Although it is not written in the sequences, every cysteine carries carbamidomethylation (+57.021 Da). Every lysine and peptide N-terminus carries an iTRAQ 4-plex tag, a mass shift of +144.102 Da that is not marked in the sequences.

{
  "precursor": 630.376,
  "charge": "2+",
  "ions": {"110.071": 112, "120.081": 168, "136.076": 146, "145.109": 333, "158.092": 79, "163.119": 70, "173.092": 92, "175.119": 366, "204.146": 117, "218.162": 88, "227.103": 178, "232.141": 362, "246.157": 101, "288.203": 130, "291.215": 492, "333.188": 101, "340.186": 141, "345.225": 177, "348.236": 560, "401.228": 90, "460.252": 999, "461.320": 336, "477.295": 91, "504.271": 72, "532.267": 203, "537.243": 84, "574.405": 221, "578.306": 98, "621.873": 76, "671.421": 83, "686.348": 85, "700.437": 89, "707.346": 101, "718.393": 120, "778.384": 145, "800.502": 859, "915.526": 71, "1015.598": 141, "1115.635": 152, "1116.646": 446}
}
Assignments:
291.215,y1 +K
348.236,y2 +G
461.320,y3 +L
574.405,y4 +L
800.502,y6 +PE
915.526,y7 +D
232.141,b1 +S
345.225,b2 +I
460.252,b3 +D
686.348,b5 +PE
204.146,a1
227.103,int PE
340.186,int PEL
145.109,tag ion
Best candidate: SIDPELLGK (very high, 99%)
Theoretical neutral mass: 1258.7376 Da
Matched intensity: 59%
Taxon: Mus musculus
Order taken from the database: P4-E5

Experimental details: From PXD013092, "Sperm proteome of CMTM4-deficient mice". The sample was prepared from Mus musculus. The sample: material: sperm; itraq mix: Cmtm4 knockout and wild type. The proteins had been digested by trypsin. Spectrometer: Q Exactive.